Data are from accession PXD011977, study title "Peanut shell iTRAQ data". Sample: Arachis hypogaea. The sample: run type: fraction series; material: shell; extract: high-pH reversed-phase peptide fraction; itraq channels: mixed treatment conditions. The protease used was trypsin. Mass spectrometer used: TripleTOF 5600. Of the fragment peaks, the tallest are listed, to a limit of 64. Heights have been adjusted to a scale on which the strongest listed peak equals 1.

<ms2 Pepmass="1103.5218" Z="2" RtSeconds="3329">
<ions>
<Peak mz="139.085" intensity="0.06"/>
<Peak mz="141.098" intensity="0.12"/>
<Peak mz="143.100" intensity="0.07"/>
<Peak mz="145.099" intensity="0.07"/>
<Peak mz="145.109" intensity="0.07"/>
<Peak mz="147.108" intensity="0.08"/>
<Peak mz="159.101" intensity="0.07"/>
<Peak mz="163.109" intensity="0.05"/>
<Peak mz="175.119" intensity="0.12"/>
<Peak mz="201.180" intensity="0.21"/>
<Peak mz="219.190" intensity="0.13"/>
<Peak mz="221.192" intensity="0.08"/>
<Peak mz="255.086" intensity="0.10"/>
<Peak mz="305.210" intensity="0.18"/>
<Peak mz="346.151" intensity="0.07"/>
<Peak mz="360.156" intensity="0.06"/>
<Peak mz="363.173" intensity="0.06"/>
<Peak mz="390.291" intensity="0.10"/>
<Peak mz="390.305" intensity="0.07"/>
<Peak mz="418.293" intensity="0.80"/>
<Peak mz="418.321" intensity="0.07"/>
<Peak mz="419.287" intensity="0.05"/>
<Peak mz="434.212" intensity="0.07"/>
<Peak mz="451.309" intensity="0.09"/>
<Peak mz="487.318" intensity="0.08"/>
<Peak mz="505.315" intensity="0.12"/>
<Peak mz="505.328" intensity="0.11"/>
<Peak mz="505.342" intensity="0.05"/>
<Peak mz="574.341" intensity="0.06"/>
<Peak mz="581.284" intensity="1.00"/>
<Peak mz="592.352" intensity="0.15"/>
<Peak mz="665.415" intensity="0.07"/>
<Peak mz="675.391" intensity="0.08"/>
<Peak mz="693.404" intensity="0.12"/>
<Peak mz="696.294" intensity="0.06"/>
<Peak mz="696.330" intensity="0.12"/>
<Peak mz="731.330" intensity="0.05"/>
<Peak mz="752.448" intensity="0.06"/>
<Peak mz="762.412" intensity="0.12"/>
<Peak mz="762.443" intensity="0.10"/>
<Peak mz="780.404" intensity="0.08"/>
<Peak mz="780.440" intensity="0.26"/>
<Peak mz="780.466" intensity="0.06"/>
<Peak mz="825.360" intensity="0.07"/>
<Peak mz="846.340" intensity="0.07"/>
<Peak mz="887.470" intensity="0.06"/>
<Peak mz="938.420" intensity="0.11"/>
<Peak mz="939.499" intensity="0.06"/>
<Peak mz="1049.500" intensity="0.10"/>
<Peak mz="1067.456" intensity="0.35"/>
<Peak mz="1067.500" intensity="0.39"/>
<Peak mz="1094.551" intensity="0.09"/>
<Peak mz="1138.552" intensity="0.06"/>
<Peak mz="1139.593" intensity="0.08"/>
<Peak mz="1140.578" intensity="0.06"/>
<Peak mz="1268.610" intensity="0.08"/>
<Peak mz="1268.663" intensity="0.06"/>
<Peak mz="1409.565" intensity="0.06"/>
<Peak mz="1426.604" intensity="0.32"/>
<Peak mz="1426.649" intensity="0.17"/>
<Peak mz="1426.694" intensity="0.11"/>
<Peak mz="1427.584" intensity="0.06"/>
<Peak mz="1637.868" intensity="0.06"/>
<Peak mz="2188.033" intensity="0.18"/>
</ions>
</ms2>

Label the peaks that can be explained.
175.119 is y1, 434.212 is y4, 581.284 is y5, 825.360 is y7, 1067.500 is y9, 1426.649 is y12, 418.293 is b1, 505.328 is b2, 592.352 is b3, 693.404 is b4, 780.440 is b5, 1139.593 is b8, 1268.610 is b9, 346.151 is y3-17, 487.318 is b2-18, 574.341 is b3-18, 675.391 is b4-18, 762.443 is b5-18, 390.305 is a1, 665.415 is a4, 752.448 is a5, 1094.551 is parent-18^2+, 360.156 is int PFD, 305.210 is whole tag

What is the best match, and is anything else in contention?
[iTRAQ8plex]-LSSTSPFDELEDFAMGR
Confidence in the match: 0.99

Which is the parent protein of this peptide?
J domain-containing protein (Ahy_B08g089232, A0A444XX78), residues 479 to 495; it is shared, with other genes numbering 1.

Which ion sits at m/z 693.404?
The identity of the m/z 693.404 peak is b4: the first 4 residues (LSST), charge 1+.

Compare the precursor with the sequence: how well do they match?
Taking 1103.5356 as the calculated m/z, the error equals -12.5 ppm.